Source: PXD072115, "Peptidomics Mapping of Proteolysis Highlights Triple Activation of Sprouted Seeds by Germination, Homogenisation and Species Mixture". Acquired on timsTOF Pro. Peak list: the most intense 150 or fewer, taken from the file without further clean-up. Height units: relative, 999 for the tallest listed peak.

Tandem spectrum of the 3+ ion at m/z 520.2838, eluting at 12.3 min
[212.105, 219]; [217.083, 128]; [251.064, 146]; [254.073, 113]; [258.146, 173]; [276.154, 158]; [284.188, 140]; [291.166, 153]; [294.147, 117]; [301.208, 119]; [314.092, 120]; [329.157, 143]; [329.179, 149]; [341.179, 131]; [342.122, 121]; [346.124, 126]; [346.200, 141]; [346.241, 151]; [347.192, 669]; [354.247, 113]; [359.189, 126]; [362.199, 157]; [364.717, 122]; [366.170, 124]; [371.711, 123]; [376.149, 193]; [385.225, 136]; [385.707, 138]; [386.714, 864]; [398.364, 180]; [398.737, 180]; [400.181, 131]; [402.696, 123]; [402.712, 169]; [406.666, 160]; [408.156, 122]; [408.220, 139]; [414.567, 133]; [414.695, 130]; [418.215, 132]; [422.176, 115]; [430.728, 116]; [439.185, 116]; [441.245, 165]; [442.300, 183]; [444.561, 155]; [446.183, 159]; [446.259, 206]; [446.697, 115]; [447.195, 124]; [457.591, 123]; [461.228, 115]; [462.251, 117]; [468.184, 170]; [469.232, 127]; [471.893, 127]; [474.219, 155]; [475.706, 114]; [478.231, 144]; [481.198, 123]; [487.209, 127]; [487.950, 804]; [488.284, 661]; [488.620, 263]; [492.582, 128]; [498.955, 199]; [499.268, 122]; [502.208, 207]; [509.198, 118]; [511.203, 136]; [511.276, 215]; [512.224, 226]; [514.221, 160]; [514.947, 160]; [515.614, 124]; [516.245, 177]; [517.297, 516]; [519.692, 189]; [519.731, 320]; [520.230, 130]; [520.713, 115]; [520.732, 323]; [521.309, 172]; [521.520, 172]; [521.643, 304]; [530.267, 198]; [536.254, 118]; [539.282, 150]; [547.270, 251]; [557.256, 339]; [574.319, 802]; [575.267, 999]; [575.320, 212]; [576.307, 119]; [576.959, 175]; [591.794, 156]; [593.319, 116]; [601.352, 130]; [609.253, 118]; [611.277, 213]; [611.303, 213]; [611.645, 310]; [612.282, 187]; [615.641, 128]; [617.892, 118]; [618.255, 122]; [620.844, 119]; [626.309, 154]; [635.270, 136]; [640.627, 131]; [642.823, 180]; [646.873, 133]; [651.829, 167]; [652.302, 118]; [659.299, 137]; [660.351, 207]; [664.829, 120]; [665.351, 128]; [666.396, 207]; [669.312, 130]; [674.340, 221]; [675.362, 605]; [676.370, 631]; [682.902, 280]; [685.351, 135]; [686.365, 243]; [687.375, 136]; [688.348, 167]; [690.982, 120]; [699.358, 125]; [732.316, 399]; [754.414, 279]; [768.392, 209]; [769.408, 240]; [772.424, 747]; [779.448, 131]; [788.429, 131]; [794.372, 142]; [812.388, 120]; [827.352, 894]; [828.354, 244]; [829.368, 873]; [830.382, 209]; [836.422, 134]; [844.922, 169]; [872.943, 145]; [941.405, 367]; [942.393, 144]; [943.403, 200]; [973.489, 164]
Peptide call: VIKTEDTPTGAVAEK
Conf.: 0.99
Modifications: none | Elemental formula: C67H115N17O25 | Calculated monoisotopic mass: 1557.8250 Da | Explained intensity: 21% | Protein match: Late embryogenesis abundant protein At3g53040-like (LOC101494467, A0A1S2Y0W2) | Position in protein: 238-252
Peak assignments: [(258.146, "y_2-H2O"), (276.154, "y_2"), (329.179, "y_3-H2O"), (341.179, "int. KTE-H2O"), (346.124, "int. TED"), (347.192, "y_3"), (359.189, "int. KTE"), (386.714, "y_8 2+"), (442.300, "b_4"), (446.259, "y_4"), (474.219, "int. KTED"), (517.297, "y_5"), (574.319, "y_6"), (575.320, "y_6 13C"), (664.829, "y_13-H2O 2+"), (675.362, "y_7"), (686.365, "b_6"), (754.414, "y_8-H2O"), (769.408, "b_7-H2O"), (772.424, "y_8")]